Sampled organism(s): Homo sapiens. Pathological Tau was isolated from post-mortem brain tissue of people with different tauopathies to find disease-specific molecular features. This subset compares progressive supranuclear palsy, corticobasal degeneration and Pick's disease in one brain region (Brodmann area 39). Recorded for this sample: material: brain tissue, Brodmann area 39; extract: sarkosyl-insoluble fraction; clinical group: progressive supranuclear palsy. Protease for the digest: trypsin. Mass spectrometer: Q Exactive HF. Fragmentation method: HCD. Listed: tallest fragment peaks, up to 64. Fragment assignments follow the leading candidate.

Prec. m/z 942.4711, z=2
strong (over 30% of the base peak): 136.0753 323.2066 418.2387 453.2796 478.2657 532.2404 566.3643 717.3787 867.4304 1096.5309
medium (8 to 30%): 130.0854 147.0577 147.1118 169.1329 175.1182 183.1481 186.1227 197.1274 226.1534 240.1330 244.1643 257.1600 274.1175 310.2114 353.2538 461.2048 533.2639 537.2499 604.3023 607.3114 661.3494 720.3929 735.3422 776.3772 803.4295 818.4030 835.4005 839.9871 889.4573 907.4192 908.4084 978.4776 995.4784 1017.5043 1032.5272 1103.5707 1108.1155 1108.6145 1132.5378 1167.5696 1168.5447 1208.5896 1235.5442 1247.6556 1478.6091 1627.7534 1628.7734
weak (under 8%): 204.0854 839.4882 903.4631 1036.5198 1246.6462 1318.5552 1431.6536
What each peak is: y1 +K = 147.11, y4 +SMI = 478.27, y5 +E = 607.31, y6 +L = 720.39, y7 +M(+15.99) = 867.43, y8 +Q = 995.48, y9 +T = 1096.53, y10 +A = 1167.57, y11 +C(+47.98) = 1318.56, y12 +I = 1431.65, y14 +PV = 1627.75, b3 +AGK = 257.16, b5 +PV = 453.28, b6 +I = 566.36, b9 +C(+47.98)AT = 889.46, b10 +Q = 1017.50, y1-NH3 = 130.09, y7-CH4SO = 803.43, y8-NH3 = 978.48, y10-CH4SO = 1103.57, b3-NH3 = 240.13, internal PVI = 310.21, internal PVIC(+47.98) = 461.20, internal PVIC(+47.98)A = 532.24
Possible sequences:
* AGKPVIC(+47.98)ATQM(+15.99)LESMIK: 0.90
Chemical formula: C78H138N20O27S3
Share of listed intensity explained: 48%
Source protein: Pyruvate kinase PKM (PKM, P14618)
Species: Homo sapiens
Precursor neutral mass: 1882.928 Da
Order not fixed by the main ion series: A1-K3, P4-V5, S14-I16